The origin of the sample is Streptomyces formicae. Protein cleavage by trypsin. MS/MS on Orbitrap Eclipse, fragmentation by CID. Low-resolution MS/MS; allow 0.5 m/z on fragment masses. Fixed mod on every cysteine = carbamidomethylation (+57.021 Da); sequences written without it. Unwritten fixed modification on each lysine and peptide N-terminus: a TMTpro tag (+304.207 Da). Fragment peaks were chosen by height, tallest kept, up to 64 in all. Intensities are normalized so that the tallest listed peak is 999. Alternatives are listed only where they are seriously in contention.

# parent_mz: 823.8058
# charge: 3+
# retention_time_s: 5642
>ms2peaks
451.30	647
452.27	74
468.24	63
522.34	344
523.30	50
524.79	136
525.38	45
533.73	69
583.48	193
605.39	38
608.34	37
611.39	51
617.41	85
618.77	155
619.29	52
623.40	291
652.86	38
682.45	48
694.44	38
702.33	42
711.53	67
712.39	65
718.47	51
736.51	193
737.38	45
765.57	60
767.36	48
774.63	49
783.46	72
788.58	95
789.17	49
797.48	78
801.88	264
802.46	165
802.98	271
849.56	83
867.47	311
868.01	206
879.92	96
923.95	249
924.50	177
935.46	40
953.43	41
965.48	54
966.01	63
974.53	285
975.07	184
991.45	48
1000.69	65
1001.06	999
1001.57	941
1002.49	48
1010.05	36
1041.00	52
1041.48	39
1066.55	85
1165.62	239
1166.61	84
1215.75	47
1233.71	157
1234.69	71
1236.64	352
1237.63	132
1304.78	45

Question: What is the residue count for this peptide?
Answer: The peptide is 17 residues long.

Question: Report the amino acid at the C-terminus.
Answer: K (lysine).

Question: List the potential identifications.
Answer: QTCSATIVAPTWILTAK
Est. probability: 99%

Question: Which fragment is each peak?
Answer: [(451.30, "y1"), (522.34, "y2"), (623.40, "y3"), (736.51, "y4"), (849.56, "y5"), (1233.71, "y8"), (617.41, "y8++"), (1304.78, "y9"), (652.86, "y9++"), (702.33, "y10++"), (953.43, "b6"), (1066.55, "b7"), (1165.62, "b8"), (583.48, "b8++"), (1236.64, "b9"), (618.77, "b9++"), (867.47, "b13++"), (923.95, "b14++"), (974.53, "b15++"), (605.39, "y3-H2O"), (718.47, "y4-H2O"), (1215.75, "y8-H2O"), (935.46, "b6-H2O"), (801.88, "b12-H2O++"), (965.48, "b15-H2O++"), (1001.06, "b16-H2O++"), (452.27, "y1 isotope"), (523.30, "y2 isotope"), (737.38, "y4 isotope"), (1166.61, "b8 isotope"), (1234.69, "y8 isotope"), (1237.63, "b9 isotope")]